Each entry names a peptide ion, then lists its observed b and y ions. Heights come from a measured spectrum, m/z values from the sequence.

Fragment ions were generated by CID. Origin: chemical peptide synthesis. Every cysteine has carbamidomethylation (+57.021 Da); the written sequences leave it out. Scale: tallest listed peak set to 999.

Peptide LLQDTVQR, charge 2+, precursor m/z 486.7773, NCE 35
175.119, 65 (y(1))
227.175, 295 (b(2))
252.150, 1 (y(4)²⁺)
303.178, 123 (y(2))
355.234, 129 (b(3))
373.693, 485 (y(6)²⁺)
402.246, 84 (y(3))
430.235, 82 (y(7)²⁺)
470.261, 81 (b(4))
503.294, 121 (y(4))
571.309, 48 (b(5))
618.321, 401 (y(5))
670.377, 50 (b(6))
746.379, 999 (y(6))
798.436, 64 (b(7))
859.463, 23 (y(7))

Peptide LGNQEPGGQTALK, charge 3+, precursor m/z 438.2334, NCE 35
147.113, 24 (y(1))
166.121, 4 (y(3)²⁺)
171.113, 18 (b(2))
260.197, 37 (y(2))
285.156, 39 (b(3))
309.184, 28 (y(6)²⁺)
331.234, 29 (y(3))
386.222, 481 (y(8)²⁺)
413.214, 209 (b(4))
450.743, 22 (y(9)²⁺)
514.772, 14 (y(10)²⁺)
542.257, 999 (b(5))
560.340, 32 (y(5))
571.794, 20 (y(11)²⁺)
600.304, 173 (y(12)²⁺)
617.362, 48 (y(6))
639.310, 8 (b(6))
674.383, 39 (y(7))
696.331, 40 (b(7))
753.353, 166 (b(8))
771.436, 54 (y(8))
900.479, 1 (y(9))
1053.496, 2 (b(11))

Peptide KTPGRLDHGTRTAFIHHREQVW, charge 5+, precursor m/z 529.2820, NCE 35
164.105, 1 (b(3)²⁺)
180.780, 1 (b(5)³⁺)
205.097, 60 (y(1))
218.475, 1 (b(6)³⁺)
230.150, 11 (b(2))
270.666, 3 (b(5)²⁺)
304.166, 13 (y(2))
321.510, 1 (b(9)³⁺)
327.203, 2 (b(3))
327.208, 2 (b(6)²⁺)
331.167, 1 (y(7)³⁺)
355.193, 1 (b(10)³⁺)
359.188, 1 (y(5)²⁺)
368.861, 1 (y(8)³⁺)
384.224, 1 (b(4))
384.722, 82 (b(7)²⁺)
427.717, 128 (y(6)²⁺)
432.224, 3 (y(3))
441.563, 3 (y(10)³⁺)
453.251, 3 (b(8)²⁺)
464.588, 3 (b(13)³⁺)
475.246, 7 (y(11)³⁺)
496.246, 27 (y(7)²⁺)
513.611, 15 (b(14)³⁺)
527.280, 1 (y(12)³⁺)
532.286, 1 (b(10)²⁺)
540.325, 38 (b(5))
551.306, 29 (b(15)³⁺)
561.267, 5 (y(4))
579.969, 21 (y(14)³⁺)
625.656, 999 (y(15)³⁺)
626.323, 999 (y(9)²⁺)
642.678, 7 (b(17)³⁺)
653.409, 5 (b(6))
660.860, 2 (b(12)²⁺)
661.841, 28 (y(10)²⁺)
663.998, 6 (y(16)³⁺)
694.712, 17 (b(18)³⁺)
701.693, 8 (y(17)³⁺)
712.365, 32 (y(11)²⁺)
717.368, 29 (y(5))
737.726, 75 (b(19)³⁺)
753.726, 6 (y(18)³⁺)
768.436, 26 (b(7))
769.913, 4 (b(14)²⁺)
772.733, 5 (y(19)³⁺)
780.412, 26 (b(20)³⁺)
790.416, 1 (y(12)²⁺)
805.084, 3 (y(20)³⁺)
813.435, 3 (b(21)³⁺)
826.455, 28 (b(15)²⁺)
838.767, 1 (y(21)³⁺)
854.427, 34 (y(6))
869.450, 5 (y(14)²⁺)
894.984, 2 (b(16)²⁺)
962.517, 1 (b(9))
991.486, 2 (y(7))
995.493, 1 (y(16)²⁺)
1063.564, 1 (b(10))
1106.086, 1 (b(19)²⁺)
1251.638, 1 (y(9))
1322.675, 1 (y(10))

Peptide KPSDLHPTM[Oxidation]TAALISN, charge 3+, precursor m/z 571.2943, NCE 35
220.093, 172 (y(2))
226.155, 11 (b(2))
271.153, 2 (b(5)²⁺)
313.187, 6 (b(3))
333.177, 48 (y(3))
388.208, 3 (b(7)²⁺)
428.214, 18 (b(4))
446.261, 32 (y(4))
512.250, 18 (b(9)²⁺)
517.298, 31 (y(5))
541.298, 11 (b(5))
562.774, 81 (b(10)²⁺)
586.292, 3 (y(11)²⁺)
588.335, 4 (y(6))
598.292, 35 (b(11)²⁺)
633.811, 78 (b(12)²⁺)
642.834, 7 (y(12)²⁺)
678.357, 12 (b(6))
690.353, 313 (b(13)²⁺)
700.348, 8 (y(13)²⁺)
743.864, 20 (y(14)²⁺)
746.895, 973 (b(14)²⁺)
775.410, 9 (b(7))
790.411, 999 (b(15)²⁺)
792.390, 45 (y(15)²⁺)
836.418, 2 (y(8))
876.457, 1 (b(8))
937.466, 65 (y(9))
1023.493, 1 (b(9))
1124.541, 1 (b(10))
1195.578, 1 (b(11))
1266.615, 1 (b(12))
1379.699, 1 (b(13))
1486.721, 1 (y(14))

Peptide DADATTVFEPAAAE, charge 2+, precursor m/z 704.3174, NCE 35
219.098, 50 (y(2))
290.135, 18 (y(3))
302.098, 16 (b(3))
361.172, 7 (y(4))
373.135, 27 (b(4))
458.225, 525 (y(5))
474.183, 69 (b(5))
575.231, 116 (b(6))
587.267, 642 (y(6))
674.299, 591 (b(7))
734.336, 999 (y(7))
821.368, 573 (b(8))
833.404, 294 (y(8))
934.452, 154 (y(9))
950.410, 392 (b(9))
1035.499, 46 (y(10))
1047.463, 10 (b(10))
1106.536, 14 (y(11))
1118.500, 37 (b(11))
1189.537, 198 (b(12))
1221.563, 1 (y(12))
1260.574, 159 (b(13))
1292.600, 1 (y(13))

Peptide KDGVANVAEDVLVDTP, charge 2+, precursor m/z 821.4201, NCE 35
244.129, 1 (b(2))
301.151, 1 (b(3))
332.145, 6 (y(3))
378.206, 1 (b(8)²⁺)
400.219, 7 (b(4))
431.214, 6 (y(4))
471.256, 8 (b(5))
500.241, 1 (b(10)²⁺)
544.298, 11 (y(5))
549.775, 8 (b(11)²⁺)
585.299, 9 (b(6))
606.317, 31 (b(12)²⁺)
643.366, 15 (y(6))
655.851, 58 (b(13)²⁺)
684.367, 67 (b(7))
713.365, 63 (b(14)²⁺)
755.405, 157 (b(8))
758.393, 11 (y(7))
763.888, 999 (b(15)²⁺)
884.447, 27 (b(9))
887.436, 6 (y(8))
958.473, 19 (y(9))
999.474, 17 (b(10))
1057.541, 4 (y(10))
1098.543, 56 (b(11))
1171.584, 3 (y(11))
1211.627, 89 (b(12))
1242.621, 6 (y(12))
1310.695, 139 (b(13))
1341.690, 1 (y(13))
1398.711, 5 (y(14))
1425.722, 49 (b(14))
1513.738, 1 (y(15))
1526.770, 21 (b(15))

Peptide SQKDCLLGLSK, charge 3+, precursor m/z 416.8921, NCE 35
147.113, 8 (y(1))
202.629, 3 (y(4)²⁺)
216.098, 83 (b(2))
230.114, 4 (b(4)²⁺)
234.145, 28 (y(2))
259.171, 110 (y(5)²⁺)
310.129, 42 (b(5)²⁺)
315.713, 16 (y(6)²⁺)
344.193, 101 (b(3))
347.229, 48 (y(3))
366.671, 256 (b(6)²⁺)
395.728, 58 (y(7)²⁺)
404.250, 792 (y(4))
423.213, 30 (b(7)²⁺)
451.724, 11 (b(8)²⁺)
453.242, 11 (y(8)²⁺)
459.220, 17 (b(4))
508.266, 21 (b(9)²⁺)
517.289, 999 (y(9)²⁺)
517.334, 999 (y(5))
551.782, 11 (b(10)²⁺)
581.318, 41 (y(10)²⁺)
619.250, 68 (b(5))
630.419, 47 (y(6))
732.334, 160 (b(6))
790.449, 3 (y(7))
845.419, 2 (b(7))
902.440, 2 (b(8))
905.476, 5 (y(8))

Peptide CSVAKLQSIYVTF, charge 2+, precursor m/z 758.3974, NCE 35
248.070, 68 (b(2))
267.134, 237 (y(2))
330.181, 4 (b(6)²⁺)
347.138, 78 (b(3))
366.202, 61 (y(3))
394.210, 5 (b(7)²⁺)
418.175, 35 (b(4))
437.726, 6 (b(8)²⁺)
494.268, 132 (b(9)²⁺)
529.266, 338 (y(4))
546.270, 93 (b(5))
549.813, 7 (y(9)²⁺)
575.800, 374 (b(10)²⁺)
585.332, 32 (y(10)²⁺)
625.334, 654 (b(11)²⁺)
642.350, 73 (y(5))
659.354, 130 (b(6))
675.858, 999 (b(12)²⁺)
729.382, 221 (y(6))
787.413, 312 (b(7))
857.440, 40 (y(7))
874.445, 57 (b(8))
970.524, 76 (y(8))
987.529, 838 (b(9))
1098.619, 33 (y(9))
1150.593, 266 (b(10))
1169.656, 106 (y(10))
1249.661, 446 (b(11))
1268.725, 141 (y(11))
1350.709, 6 (b(12))
1355.757, 14 (y(12))

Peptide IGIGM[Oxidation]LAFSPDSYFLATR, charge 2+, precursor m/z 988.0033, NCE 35
276.167, 4 (y(2))
284.197, 1 (b(3))
341.218, 5 (b(4))
347.204, 49 (y(3))
460.288, 71 (y(4))
488.254, 46 (b(5))
535.269, 4 (y(9)²⁺)
578.785, 3 (y(10)²⁺)
601.338, 45 (b(6))
607.356, 86 (y(5))
652.320, 6 (y(11)²⁺)
672.375, 107 (b(7))
744.380, 12 (y(13)²⁺)
770.420, 36 (y(6))
817.898, 14 (y(14)²⁺)
819.443, 165 (b(8))
846.409, 33 (y(15)²⁺)
857.452, 160 (y(7))
902.951, 51 (y(16)²⁺)
906.475, 85 (b(9))
931.461, 35 (y(17)²⁺)
972.479, 34 (y(8))
1003.528, 3 (b(10))
1069.531, 925 (y(9))
1118.555, 50 (b(11))
1156.563, 999 (y(10))
1205.587, 13 (b(12))
1303.632, 738 (y(11))
1368.650, 23 (b(13))
1374.669, 411 (y(12))
1487.753, 128 (y(13))
1515.719, 19 (b(14))
1628.803, 31 (b(15))
1634.788, 13 (y(14))
1691.810, 11 (y(15))
1699.840, 21 (b(16))
1800.888, 9 (b(17))
1804.894, 1 (y(16))
1861.915, 1 (y(17))